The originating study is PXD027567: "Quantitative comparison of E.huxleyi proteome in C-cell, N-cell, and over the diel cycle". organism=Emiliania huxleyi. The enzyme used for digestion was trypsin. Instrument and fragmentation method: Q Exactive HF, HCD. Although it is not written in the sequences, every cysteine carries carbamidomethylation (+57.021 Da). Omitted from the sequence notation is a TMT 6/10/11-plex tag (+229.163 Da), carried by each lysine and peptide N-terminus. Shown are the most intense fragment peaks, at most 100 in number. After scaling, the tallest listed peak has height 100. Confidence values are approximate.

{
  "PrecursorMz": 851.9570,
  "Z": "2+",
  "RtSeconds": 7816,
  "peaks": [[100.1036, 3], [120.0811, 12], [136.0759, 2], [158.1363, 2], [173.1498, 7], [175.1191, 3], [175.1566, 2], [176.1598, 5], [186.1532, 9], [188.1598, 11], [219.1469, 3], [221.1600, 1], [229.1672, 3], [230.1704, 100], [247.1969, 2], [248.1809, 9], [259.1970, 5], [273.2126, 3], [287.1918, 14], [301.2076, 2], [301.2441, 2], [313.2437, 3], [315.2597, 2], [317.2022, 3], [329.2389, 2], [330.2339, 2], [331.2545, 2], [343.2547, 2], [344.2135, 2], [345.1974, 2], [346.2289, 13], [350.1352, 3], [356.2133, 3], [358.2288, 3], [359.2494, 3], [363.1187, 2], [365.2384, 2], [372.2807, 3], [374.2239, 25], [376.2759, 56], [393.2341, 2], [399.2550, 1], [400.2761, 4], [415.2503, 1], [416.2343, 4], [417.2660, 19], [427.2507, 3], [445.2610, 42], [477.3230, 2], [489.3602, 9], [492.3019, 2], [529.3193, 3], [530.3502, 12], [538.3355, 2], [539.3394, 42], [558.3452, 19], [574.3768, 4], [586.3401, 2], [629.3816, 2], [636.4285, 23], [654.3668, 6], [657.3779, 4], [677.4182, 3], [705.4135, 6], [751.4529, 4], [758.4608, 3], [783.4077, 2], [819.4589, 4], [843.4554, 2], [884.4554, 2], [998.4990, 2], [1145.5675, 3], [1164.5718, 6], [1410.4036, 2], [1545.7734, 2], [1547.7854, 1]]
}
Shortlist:
1. GSAIFNTEDYK - 99%
Mods: only the fixed ones; Elemental formula: C71[13C]8H121N15[15N]2O24; Calculated mass: 1701.8979 Da; Mass error: +0.9 ppm; Backbone bonds with an ion: 10 of 10; Measured neutral mass: 1701.899 Da; Termini: one end was not made by the enzyme; Stretches of unproven order: none
Marked peaks:
mz,ion
120.0811,imm(F)
136.0759,imm(Y)
230.1704,cleaved tag
259.1970,a1
287.1918,b1
346.2289,a2
356.2133,b2-H2O
359.2494,y1-NH3
374.2239,b2
376.2759,y1
417.2660,a3
427.2507,b3-H2O
445.2610,b3
530.3502,a4
539.3394,y2
558.3452,b4
654.3668,y3
677.4182,a5
705.4135,b5
783.4077,y4
819.4589,b6
884.4554,y5
998.4990,y6
1145.5675,y7
1164.5718,b9